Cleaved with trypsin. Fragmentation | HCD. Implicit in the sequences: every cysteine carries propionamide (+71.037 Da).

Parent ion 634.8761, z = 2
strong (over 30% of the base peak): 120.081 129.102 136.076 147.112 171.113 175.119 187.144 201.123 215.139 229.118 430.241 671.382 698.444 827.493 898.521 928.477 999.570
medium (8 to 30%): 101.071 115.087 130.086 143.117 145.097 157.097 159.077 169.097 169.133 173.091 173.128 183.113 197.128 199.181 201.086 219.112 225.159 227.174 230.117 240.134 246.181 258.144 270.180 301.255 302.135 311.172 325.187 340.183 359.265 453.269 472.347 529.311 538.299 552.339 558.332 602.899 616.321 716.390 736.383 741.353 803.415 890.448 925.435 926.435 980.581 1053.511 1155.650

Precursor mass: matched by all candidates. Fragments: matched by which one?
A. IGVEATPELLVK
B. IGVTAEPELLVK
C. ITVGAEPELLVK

B, sequence IGVTAEPELLVK.

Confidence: 0.99
Fragment assignments: 147.112 [y1 +K] | 246.181 [y2 +V] | 359.265 [y3 +L] | 472.347 [y4 +L] | 698.444 [y6 +PE] | 827.493 [y7 +E] | 898.521 [y8 +A] | 999.570 [y9 +T] | 1155.650 [y11 +GV] | 171.113 [b2 +IG] | 270.180 [b3 +V] | 129.102 [y1-H2O] | 130.086 [y1-NH3] | 143.117 [a2] | 240.134 [int GVT-H2O] | 258.144 [int GVT] | 302.135 [int TAE] | 340.183 [int PEL] | 453.269 [int PELL] | 552.339 [int PELLV]